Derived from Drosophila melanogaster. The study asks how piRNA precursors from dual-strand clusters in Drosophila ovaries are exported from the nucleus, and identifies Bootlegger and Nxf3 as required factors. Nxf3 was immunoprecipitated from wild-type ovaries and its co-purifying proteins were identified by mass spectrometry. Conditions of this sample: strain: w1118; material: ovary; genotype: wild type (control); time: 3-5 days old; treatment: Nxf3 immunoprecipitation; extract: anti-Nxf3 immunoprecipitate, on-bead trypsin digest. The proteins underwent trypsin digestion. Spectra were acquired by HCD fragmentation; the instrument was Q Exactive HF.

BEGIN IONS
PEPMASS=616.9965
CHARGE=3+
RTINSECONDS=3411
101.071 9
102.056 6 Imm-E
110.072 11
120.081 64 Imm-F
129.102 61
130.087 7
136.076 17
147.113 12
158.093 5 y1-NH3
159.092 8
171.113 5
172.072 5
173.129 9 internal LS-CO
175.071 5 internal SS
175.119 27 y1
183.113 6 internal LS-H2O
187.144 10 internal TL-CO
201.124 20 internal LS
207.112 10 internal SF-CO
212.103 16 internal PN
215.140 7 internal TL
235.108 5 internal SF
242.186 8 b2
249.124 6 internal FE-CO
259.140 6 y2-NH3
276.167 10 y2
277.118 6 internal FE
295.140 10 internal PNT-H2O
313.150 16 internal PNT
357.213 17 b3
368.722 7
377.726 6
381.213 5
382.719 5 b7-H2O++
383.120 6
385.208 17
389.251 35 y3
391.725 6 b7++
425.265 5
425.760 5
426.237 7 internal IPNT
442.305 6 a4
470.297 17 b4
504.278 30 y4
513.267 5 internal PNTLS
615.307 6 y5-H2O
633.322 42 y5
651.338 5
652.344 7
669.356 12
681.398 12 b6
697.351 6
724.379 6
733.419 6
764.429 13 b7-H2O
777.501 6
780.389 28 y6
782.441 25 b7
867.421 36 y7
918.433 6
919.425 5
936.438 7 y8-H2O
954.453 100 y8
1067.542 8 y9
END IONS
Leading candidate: IKDIPNTLSSFEDLTR
Match confidence: 99%
Elemental formula: C81H133N21O28
Mass error: +2.6 ppm
Explained intensity: 73%
Cleavages seen: 13 of 15
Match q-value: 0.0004
Organism: Drosophila melanogaster
Observed mass: 1847.968 Da
Order taken from the database: I1-K2, P5-N6